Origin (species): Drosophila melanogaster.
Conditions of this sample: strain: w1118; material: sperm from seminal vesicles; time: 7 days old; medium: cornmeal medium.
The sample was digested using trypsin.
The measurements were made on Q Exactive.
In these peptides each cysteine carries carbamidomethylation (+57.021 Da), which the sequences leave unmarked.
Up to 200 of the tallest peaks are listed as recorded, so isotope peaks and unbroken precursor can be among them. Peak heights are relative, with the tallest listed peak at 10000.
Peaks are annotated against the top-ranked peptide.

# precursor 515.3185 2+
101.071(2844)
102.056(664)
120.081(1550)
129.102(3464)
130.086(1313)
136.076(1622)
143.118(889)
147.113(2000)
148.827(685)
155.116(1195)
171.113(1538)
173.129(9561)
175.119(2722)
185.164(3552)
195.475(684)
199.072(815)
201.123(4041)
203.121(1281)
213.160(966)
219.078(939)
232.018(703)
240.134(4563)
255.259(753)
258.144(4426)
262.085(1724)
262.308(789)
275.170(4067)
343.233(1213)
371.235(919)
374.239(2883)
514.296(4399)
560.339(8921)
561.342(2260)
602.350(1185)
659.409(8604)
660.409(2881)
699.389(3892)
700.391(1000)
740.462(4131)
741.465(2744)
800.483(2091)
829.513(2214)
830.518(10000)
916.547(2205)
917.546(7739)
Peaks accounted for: 129.10 y1-H2O | 130.09 y1-NH3 | 143.12 internal GL-CO | 147.11 y1 | 171.11 internal GL | 173.13 a2 | 185.16 internal LV-CO | 201.12 b2 | 213.16 internal LV | 240.13 b3-H2O | 258.14 b3 | 275.17 y3 | 374.24 y4 | 560.34 y6 | 561.34 y6 isotope | 659.41 y7 | 660.41 y7 isotope | 829.51 y9 | 916.55 y10
Likeliest peptide: LSGLVSVVGAK, probability 0.99
Modified residues: none
Mass error: -0.5 ppm
Explained intensity: 55%
Bond coverage: 8 of 10
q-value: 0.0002
Source protein: Uncharacterized protein, isoform B (Dmel\CG15824, Q9VPV1)
Location: 875-885
Taxon: Drosophila melanogaster
Measured neutral mass: 1028.622 Da
Order not fixed by the main ion series: S6-V7, G9-A10